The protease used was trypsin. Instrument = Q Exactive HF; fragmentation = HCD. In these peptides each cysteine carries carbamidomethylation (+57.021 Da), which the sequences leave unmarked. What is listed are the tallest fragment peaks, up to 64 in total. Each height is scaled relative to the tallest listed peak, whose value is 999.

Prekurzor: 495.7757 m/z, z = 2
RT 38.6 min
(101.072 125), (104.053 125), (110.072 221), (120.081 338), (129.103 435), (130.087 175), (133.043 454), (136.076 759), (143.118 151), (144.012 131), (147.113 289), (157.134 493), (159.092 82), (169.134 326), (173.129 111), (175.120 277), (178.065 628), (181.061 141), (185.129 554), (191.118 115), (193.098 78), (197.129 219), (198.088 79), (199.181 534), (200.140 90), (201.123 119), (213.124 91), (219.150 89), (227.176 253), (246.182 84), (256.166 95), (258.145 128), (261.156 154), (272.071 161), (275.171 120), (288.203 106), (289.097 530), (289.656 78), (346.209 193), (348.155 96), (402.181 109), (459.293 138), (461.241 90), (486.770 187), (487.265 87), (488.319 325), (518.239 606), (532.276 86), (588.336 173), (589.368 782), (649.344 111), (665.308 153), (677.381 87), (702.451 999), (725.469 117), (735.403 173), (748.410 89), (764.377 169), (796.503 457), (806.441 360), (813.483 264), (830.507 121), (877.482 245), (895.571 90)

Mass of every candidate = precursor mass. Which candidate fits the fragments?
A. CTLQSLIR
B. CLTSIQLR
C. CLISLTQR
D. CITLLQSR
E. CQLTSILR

E fits best. Matched b and y ions per candidate: 4 for A, 3 for B, 2 for C, 2 for D and 8 for E.

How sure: almost certain
Fragment annotation:
- 175.120: y1
- 288.203: y2
- 488.319: y4
- 589.368: y5
- 702.451: y6
- 830.507: y7
- 289.097: b2
- 402.181: b3
- 813.483: y7-NH3
- 272.071: b2-NH3
- 133.043: a1
- 486.770: precursor-H2O++
- 487.265: precursor-NH3++
- 101.072: imm(Q)
Likely interfering peptide: LAAFELAQK (2+, m/z 495.79): y1 147.113, b2 185.129, b3 256.166, y2 275.171, y3 346.209, y4 459.293, b5 532.276, y5 588.336, y6 735.403, y7 806.441, y8 877.482